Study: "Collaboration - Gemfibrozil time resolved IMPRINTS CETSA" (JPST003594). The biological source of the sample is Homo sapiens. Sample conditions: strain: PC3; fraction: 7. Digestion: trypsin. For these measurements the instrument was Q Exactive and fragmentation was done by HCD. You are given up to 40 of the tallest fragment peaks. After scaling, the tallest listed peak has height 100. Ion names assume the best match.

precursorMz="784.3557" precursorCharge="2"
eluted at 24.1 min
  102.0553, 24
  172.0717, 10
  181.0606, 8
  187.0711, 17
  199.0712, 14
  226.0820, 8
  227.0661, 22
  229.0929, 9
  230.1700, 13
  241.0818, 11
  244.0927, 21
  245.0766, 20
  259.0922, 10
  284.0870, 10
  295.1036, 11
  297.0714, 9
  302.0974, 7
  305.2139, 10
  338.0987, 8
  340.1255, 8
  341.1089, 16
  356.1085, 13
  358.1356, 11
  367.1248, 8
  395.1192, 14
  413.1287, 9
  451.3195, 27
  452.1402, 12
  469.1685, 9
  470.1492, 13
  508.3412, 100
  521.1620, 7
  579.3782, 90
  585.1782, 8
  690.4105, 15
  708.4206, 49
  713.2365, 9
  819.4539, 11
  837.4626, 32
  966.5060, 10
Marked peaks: y1 451.3195, y2 508.3412, y3 579.3782, y4 708.4206, y5 837.4626, y6 966.5060, b2 245.0766, y4-H2O 690.4105, y5-H2O 819.4539, b2-H2O 227.0661, b3-H2O 356.1085, b4-H2O 413.1287, b5-H2O 470.1492, b6-NH3 585.1782, b7-H2O 713.2365, a1 102.0553, int GN 172.0717, int EG 187.0711, int NE-H2O 226.0820, int GGN 229.0929, int EE-H2O 241.0818, int NE 244.0927, int EE 259.0922, int DEG-H2O 284.0870, int DEG 302.0974, int EGGN 358.1356, tag ion 305.2139
First choice: EDEGGNEEEAGK(tmtpro) (confidence 0.99)
Modified residues: a TMTpro tag on K12
Calculated monoisotopic mass: 1566.6970 Da
Bond coverage: 7 of 11
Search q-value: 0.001
Protein: High mobility group nucleosome-binding domain-containing protein 5 (HMGN5, P82970)
Protein positions: 240-251
Protein's organism: Homo sapiens
Observed mass: 1566.697 Da
Stretches of unproven order: E1-D2, E3-N6